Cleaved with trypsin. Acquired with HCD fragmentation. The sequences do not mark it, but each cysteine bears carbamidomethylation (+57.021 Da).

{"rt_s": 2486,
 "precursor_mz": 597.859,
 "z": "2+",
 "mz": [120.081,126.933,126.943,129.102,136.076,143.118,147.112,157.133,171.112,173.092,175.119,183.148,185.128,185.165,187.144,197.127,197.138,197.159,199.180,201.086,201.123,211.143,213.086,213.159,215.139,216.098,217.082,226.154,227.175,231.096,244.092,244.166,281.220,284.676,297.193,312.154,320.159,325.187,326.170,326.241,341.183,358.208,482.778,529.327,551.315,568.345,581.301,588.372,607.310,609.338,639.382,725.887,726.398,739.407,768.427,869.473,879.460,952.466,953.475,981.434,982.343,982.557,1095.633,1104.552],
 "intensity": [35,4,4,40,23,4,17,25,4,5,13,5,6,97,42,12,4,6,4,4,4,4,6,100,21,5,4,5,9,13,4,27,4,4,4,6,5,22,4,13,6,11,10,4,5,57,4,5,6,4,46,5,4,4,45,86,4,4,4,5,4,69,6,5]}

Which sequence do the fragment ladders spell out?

The neutral mass is 1193.703 Da for the 2+ precursor at m/z 597.859.

Take water plus a proton (19.018) as the start and read the y series from the C-terminus:
y1 147.112: +128.094 = K
y2 244.166: +97.054 = P
y3 358.208: +114.042 = N
y5 568.345: +210.137 = a gap, perhaps L/I + P
y6 639.382: +71.037 = A
y7 768.427: +129.045 = E
y8 869.473: +101.046 = T
y9 982.557: +113.084 = L/I
y10 1095.633: +113.076 = L/I
Interval from the last y ion to the full peptide (MH+): 99.08 = V

We read the b series from the N-terminus, starting from a proton (1.007):
b2 213.159: +212.152 = a gap, perhaps L/I + V
b3 326.241: +113.082 = L/I

Partial sequence: VLLTEA[210.137]NPK. Leu and Ile weigh the same, so both are written L.

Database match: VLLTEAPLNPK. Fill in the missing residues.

210.137 = PL (calculated 210.137)
Whole peptide: calculated 1193.702 Da, measured 1193.703.

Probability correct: 0.99
Annotation:
147.112	y1
244.166	y2
358.208	y3
568.345	y5
284.676	y5²⁺
639.382	y6
768.427	y7
869.473	y8
982.557	y9
1095.633	y10
213.159	b2
326.241	b3
129.102	y1-H2O
226.154	y2-H2O
341.183	y3-NH3
551.315	y5-NH3
482.778	y9-H2O²⁺
185.165	a2
173.092	int EA-CO
183.148	int PL-CO
187.144	int LT-CO
197.127	int LT-H2O
199.180	int LL-CO
201.086	int EA
211.143	int PL
213.086	int TE-H2O
215.139	int LT
227.175	int LL
231.096	int TE
325.187	int PLN